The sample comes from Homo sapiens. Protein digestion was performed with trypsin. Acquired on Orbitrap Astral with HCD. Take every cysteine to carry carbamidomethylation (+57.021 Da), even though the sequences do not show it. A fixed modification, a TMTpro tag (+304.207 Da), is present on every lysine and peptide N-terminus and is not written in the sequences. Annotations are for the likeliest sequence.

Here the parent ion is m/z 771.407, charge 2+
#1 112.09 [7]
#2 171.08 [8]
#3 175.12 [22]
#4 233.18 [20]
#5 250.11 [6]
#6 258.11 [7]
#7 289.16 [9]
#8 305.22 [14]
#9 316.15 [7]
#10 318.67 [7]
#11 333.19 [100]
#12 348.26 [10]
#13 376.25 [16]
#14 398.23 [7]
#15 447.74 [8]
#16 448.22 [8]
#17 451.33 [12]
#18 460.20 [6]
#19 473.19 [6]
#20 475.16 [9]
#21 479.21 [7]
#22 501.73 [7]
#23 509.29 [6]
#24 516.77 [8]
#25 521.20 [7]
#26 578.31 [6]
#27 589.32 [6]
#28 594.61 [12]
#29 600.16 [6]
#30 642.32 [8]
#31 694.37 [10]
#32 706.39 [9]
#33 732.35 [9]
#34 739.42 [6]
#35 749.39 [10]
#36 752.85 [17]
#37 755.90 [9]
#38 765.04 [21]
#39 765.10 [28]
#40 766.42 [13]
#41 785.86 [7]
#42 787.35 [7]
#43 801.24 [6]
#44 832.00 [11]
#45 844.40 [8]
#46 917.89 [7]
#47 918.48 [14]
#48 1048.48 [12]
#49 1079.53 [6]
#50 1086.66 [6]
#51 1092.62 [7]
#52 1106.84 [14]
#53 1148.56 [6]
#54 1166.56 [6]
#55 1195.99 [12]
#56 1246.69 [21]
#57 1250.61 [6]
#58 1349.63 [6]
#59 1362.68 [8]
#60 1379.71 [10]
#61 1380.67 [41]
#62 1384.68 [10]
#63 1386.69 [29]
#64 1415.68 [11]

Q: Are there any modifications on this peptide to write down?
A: None.

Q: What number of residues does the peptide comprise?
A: Its length is 13 residues.

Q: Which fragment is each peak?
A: y1 +R = 175.12; y3 +GT = 333.19; y4 +D = 448.22; y7 +TSL = 749.39; y11 = 1079.53; y12 +S = 1166.56; b1 +A = 376.25; b5 = 694.37; y6-NH3^2+ = 316.15; y7-NH3 = 732.35; y12-H2O = 1148.56; b4-H2O = 589.32; a1 = 348.26; imm(R-NH3) = 112.09

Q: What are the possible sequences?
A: ASGSSVTSLDGTR, probability 99%

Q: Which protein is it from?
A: Protein NDRG1 (NDRG1, Q92597), residues 329 to 341.

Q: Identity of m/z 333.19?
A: It is y3 at m/z 333.19: the last 3 residues (GTR), charge 1+.

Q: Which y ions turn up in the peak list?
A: y1, y3, y4, y7, y11 and y12.